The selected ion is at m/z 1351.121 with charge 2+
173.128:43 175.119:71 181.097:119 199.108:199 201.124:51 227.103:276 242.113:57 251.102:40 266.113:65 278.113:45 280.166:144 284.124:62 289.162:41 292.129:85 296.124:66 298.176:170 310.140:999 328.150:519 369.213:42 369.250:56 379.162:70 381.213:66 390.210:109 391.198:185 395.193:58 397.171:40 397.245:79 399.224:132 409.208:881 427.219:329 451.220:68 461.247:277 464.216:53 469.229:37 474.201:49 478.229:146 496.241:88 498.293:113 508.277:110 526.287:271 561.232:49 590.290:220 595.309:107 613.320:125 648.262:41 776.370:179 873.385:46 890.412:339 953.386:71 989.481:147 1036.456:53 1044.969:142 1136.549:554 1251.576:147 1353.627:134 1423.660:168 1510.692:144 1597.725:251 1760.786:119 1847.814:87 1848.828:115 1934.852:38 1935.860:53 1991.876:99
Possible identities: unknown
Observed mass: 2700.227 Da

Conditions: Origin (species): Prevotella intermedia ATCC 25611 = DSM 20706. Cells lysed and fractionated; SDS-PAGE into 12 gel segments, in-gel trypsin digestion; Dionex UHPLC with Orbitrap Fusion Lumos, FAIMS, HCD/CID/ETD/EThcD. Sample details: strain: ATCC 25611. Protease for the digest: trypsin. The instrument used was Orbitrap Fusion Lumos.